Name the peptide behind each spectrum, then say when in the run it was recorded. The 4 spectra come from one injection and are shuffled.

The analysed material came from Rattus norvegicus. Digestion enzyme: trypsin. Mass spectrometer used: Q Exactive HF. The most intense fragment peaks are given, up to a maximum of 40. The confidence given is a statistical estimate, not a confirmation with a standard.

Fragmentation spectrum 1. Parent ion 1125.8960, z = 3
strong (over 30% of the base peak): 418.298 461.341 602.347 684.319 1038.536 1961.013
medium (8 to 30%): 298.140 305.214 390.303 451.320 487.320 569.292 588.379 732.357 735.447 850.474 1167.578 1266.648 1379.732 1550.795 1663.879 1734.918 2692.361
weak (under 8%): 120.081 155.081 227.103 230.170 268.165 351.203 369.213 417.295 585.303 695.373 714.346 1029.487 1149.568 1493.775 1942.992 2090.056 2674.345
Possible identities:
1) [TMTpro]-IC[Trioxidation]DPGLTSFEPEALGNLVEGMDFHK[TMTpro]	90%
Assigned peaks:
y1	451.320
y2	588.379
y3	735.447
y4	850.474
y6	1038.536
y7	1167.578
y8	1266.648
y9	1379.732
y10	1493.775
y11	1550.795
y12	1663.879
y13	1734.918
y15	1961.013
y16	2090.056
y22	2692.361
b1	418.298
b2	569.292
b3	684.319
y7-H2O	1149.568
y15-H2O	1942.992
y22-H2O	2674.345
a1	390.303
internal-PG	155.081
internal-EP	227.103
internal-PGL	268.165
internal-PEA	298.140
internal-PGLT	369.213
F immonium	120.081
cleaved tag	305.214
Recorded at 104.6 min

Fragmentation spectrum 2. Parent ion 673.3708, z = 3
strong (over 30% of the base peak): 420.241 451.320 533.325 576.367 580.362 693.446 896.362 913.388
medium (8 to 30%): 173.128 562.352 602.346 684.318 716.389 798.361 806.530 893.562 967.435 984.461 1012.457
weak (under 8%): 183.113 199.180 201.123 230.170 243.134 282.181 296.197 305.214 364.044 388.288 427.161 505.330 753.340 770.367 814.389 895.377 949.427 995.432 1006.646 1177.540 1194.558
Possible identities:
1) [TMTpro]-DIC[Trioxidation]NDVLSLLEK[TMTpro]	90%
Assigned peaks:
y1	451.320
y2	580.362
y3	693.446
y4	806.530
y5	893.562
y6	1006.646
b1	420.241
b2	533.325
b3	684.318
b4	798.361
b5	913.388
b6	1012.457
y2-H2O	562.352
b5-H2O	895.377
b5-NH3	896.362
b6-NH3	995.432
b8-H2O	1194.558
a2	505.330
a4	770.367
a6	984.461
internal-LS-CO	173.128
internal-LS-H2O	183.113
internal-LS	201.123
internal-LE	243.134
cleaved tag	305.214
Recorded at 104.4 min

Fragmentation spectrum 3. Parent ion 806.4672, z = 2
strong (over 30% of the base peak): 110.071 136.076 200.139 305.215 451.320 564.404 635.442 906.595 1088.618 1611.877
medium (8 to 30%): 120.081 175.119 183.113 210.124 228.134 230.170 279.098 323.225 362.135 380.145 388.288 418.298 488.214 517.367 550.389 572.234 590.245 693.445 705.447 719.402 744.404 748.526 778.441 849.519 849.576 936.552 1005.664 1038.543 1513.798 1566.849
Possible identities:
1) QVYDTVGTIALK[TMTpro]	99%
Assigned peaks:
y1	451.320
y2	564.404
y3	635.442
y4	748.526
y5	849.576
y6	906.595
y7	1005.664
b2	228.134
b2-H2O	210.124
b4-H2O	488.214
b5-NH3	590.245
a2	200.139
internal-YD	279.098
internal-YDT-H2O	362.135
internal-YDT	380.145
Y immonium	136.076
cleaved tag	305.215
Recorded at 66.9 min

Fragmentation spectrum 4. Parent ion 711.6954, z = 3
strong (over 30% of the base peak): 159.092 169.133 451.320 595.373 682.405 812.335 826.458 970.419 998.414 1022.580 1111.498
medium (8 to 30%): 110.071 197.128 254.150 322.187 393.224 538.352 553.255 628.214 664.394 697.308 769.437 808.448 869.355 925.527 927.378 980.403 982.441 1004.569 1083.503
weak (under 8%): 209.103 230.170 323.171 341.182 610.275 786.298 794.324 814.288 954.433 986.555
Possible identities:
1) LAHAC[Carbamidomethyl]GSDWIPVGSSGSK[TMTpro]	99%
Assigned peaks:
y1	451.320
y2	538.352
y3	595.373
y4	682.405
y5	769.437
y6	826.458
y7	925.527
y8	1022.580
b3	322.187
b4	393.224
b5	553.255
b6	610.275
b7	697.308
b8	812.335
b9	998.414
b10	1111.498
y4-H2O	664.394
y6-H2O	808.448
y8-H2O	1004.569
b8-H2O	794.324
b9-H2O	980.403
a9	970.419
a10	1083.503
internal-PV-CO	169.133
internal-PV	197.128
internal-AH	209.103
internal-PVG	254.150
internal-PVGS	341.182
H immonium	110.071
W immonium	159.092
Recorded at 47.9 min